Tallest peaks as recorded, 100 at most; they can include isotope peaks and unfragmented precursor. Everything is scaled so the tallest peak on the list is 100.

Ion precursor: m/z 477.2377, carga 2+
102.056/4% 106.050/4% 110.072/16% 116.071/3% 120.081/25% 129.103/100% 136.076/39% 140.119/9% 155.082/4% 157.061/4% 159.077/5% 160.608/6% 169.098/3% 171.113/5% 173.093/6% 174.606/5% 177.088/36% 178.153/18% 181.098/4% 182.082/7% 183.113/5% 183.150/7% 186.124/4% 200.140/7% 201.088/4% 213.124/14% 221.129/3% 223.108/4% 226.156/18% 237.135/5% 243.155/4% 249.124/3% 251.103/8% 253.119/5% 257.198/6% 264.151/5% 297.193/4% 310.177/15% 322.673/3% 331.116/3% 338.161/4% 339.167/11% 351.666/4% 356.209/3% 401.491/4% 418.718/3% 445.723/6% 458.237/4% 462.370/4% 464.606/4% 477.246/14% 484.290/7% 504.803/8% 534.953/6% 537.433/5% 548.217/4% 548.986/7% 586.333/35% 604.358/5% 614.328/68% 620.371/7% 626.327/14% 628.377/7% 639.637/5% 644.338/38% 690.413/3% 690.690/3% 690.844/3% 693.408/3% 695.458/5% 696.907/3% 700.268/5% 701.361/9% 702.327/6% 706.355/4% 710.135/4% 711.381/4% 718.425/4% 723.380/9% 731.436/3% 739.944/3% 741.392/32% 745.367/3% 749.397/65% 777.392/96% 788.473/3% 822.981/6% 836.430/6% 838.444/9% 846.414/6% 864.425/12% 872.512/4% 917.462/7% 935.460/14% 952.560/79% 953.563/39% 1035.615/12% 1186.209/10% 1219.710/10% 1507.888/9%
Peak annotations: -
First choice: none found
Precursor neutral mass: 952.461 Da

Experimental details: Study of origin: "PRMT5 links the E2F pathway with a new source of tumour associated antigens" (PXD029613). The biological source of the sample is Homo sapiens. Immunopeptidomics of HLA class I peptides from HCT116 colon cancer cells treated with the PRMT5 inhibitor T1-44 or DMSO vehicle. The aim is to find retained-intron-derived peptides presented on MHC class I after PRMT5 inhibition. Recorded for this sample: strain: HCT116; material: colon cancer cells. Prep note: protease digestion skipped. Analysis was carried out on Orbitrap Fusion Lumos.